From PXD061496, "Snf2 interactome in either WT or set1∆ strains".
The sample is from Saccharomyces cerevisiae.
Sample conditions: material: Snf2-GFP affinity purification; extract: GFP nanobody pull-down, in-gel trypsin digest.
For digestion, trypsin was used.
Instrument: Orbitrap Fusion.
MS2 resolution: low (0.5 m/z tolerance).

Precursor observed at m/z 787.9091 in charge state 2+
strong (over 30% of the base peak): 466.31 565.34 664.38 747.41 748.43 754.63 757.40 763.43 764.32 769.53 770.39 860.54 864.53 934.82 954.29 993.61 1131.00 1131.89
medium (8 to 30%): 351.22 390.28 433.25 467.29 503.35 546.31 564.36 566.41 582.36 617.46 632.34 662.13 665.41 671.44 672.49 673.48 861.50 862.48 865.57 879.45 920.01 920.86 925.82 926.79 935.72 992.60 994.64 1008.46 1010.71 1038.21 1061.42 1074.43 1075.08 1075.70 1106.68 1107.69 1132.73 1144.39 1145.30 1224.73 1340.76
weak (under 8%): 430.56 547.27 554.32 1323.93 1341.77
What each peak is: none made
Proposed peptide: no reliable match
Neutral mass: 1573.804 Da